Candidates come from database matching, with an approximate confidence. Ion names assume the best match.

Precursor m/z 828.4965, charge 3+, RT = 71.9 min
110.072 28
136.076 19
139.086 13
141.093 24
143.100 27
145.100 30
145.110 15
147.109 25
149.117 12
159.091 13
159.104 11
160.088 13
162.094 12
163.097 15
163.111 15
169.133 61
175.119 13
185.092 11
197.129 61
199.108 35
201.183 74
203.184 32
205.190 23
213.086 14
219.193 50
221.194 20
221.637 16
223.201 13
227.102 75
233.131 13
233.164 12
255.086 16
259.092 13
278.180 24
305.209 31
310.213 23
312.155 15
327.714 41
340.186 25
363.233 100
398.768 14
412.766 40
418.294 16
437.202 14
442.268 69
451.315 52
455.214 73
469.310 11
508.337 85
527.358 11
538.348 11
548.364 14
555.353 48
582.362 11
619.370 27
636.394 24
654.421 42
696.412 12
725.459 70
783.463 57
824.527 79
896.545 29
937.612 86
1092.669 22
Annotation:
- y1, 451.315
- y2, 508.337
- y3, 636.394
- y4, 783.463
- y5, 896.545
- y7, 1092.669
- b1, 442.268
- b1^2, 221.637
- b2, 555.353
- b2^2, 278.180
- b3, 654.421
- b3^2, 327.714
- b4, 725.459
- b4^2, 363.233
- b5, 824.527
- b5^2, 412.766
- b6, 937.612
- b6^2, 469.310
- b8^2, 582.362
- b10^2, 696.412
- y3-NH3, 619.370
- a2, 527.358
- internal-PV-CO, 169.133
- internal-DP-CO, 185.092
- internal-PV, 197.129
- internal-PE-CO, 199.108
- internal-DP, 213.086
- internal-PE, 227.102
- internal-VLP, 310.213
- internal-DPV, 312.155
- internal-LPE, 340.186
- internal-PEID, 455.214
- immonium H, 110.072
- intact tag, 305.209
Proposed sequence: [+304.2054]-HIVAVLPEIDPVLFQGK[+304.2054] - very high
Molecular formula: C103[13C]14H191N27[15N]2O29
Calculated mass: 2482.4773 Da
Intensity explained: 71%
Protein's organism: Homo sapiens
Precursor neutral mass: 2482.468 Da
Stretches of unproven order: P7-E8, I9-D10, P11-V12

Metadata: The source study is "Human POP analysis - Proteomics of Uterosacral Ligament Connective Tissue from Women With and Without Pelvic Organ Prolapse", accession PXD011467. Source organism: Homo sapiens. Conditions of this sample: material: uterosacral ligament connective tissue. enzyme=trypsin. For these measurements the instrument was Q Exactive.